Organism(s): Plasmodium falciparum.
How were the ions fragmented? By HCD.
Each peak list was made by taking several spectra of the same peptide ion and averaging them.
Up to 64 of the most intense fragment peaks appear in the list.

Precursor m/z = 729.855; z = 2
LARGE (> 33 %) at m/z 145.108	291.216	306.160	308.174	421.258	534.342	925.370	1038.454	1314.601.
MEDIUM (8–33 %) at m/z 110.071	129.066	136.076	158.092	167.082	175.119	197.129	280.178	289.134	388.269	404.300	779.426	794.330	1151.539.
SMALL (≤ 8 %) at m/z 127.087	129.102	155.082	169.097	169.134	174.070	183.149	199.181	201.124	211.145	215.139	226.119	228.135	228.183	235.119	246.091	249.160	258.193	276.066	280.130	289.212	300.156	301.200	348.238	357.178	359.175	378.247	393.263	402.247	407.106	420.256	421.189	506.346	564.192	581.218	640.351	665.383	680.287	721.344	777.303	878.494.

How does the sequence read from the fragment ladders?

A precursor at m/z 729.855 with charge 2+ means a neutral mass of 1457.695 Da.

y series (read from the C-terminus; start 19.018, water plus a proton):
y1 175.119: +156.101 = R
y2 306.160: +131.041 = M
y3 421.189: +115.029 = D
y? 581.218: +160.029 = a mass that would fit C + G
y? 680.287: +99.069 = V
y? 794.330: +114.043 = N
y? 925.370: +131.040 = M
y? 1038.454: +113.084 = L/I
y? 1151.539: +113.085 = L/I
Subtract the last y ion from the whole peptide (MH+): 307.16 = Y with the terminal +144.10

In the b series, reading runs from the N-terminus and begins at a proton (1.007):
b1 308.174: +307.167 = Y with the terminal +144.10
b2 421.258: +113.084 = L/I
b3 534.342: +113.084 = L/I
b4 665.383: +131.041 = M
b5 779.426: +114.043 = N
b6 878.494: +99.068 = V

Partial sequence: [iTRAQ4plex]-YLLMNV<gap 160.029>DMR. Each L may be isoleucine.

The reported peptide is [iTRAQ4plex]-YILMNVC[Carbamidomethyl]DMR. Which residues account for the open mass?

160.029 Da is C[Carbamidomethyl], whose residues add up to 160.031.
Peptide mass: 1457.695 Da (calculated).

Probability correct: 0.99
Identified fragments:
- 136.076: Y immonium
- 145.108: tag ion
- 158.092: y1-NH3
- 175.119: y1
- 246.091: internal-MN
- 276.066: internal-C[Carbamidomethyl]D
- 280.178: a1
- 289.134: y2-NH3
- 306.160: y2
- 308.174: b1
- 359.175: internal-LMN
- 393.263: a2
- 407.106: internal-C[Carbamidomethyl]DM
- 421.189: y3
- 421.258: b2
- 506.346: a3
- 534.342: b3
- 564.192: y4-NH3
- 581.218: y4
- 665.383: b4
- 680.287: y5
- 721.344: p-NH3^2
- 777.303: y6-NH3
- 779.426: b5
- 794.330: y6
- 878.494: b6
- 925.370: y7
- 1038.454: y8
- 1151.539: y9